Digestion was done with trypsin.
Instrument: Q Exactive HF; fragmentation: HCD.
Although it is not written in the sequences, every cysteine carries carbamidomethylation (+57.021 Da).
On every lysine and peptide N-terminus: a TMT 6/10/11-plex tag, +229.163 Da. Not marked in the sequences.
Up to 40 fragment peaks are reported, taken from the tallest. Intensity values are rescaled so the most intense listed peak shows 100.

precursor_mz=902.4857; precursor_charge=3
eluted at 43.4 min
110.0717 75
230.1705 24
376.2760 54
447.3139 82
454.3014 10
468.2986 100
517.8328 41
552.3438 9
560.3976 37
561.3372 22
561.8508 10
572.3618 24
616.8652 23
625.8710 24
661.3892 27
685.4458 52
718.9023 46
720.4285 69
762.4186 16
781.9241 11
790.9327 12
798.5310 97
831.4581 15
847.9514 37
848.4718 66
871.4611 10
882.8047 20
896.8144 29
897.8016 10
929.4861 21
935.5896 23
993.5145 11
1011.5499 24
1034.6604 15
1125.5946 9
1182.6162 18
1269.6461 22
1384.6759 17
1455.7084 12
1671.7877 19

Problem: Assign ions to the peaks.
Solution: y1 at 376.28; y2 at 447.31; y3 at 560.40; y4 at 720.43; y6 at 1011.55; y7 at 1125.59; y8 at 1182.62; y9 at 1269.65; y10 at 1384.68; y11 at 1455.71; y13 at 1671.79; b3 at 572.36; b4 at 685.45; b5 at 798.53; b6 at 935.59; b6(2+) at 468.30; b7 at 1034.66; b7(2+) at 517.83; b9(2+) at 625.87; b10(2+) at 661.39; b11(2+) at 718.90; b12(2+) at 762.42; b13(2+) at 790.93; b14(2+) at 847.95; b15(2+) at 929.49; b16(2+) at 993.51; y5-NH3 at 831.46; b8-H2O(2+) at 552.34; b9-H2O(2+) at 616.87; b13-H2O(2+) at 781.92; parent-NH3(3+) at 896.81; imm H at 110.07; intact tag at 230.17

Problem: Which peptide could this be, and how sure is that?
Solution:
1) TLQIIHVSEADSGNYQCIAK (0.99)

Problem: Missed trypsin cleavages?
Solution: None present.

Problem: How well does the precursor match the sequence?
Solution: The calculated value is m/z 902.4826, and the resulting error is +3.4 ppm.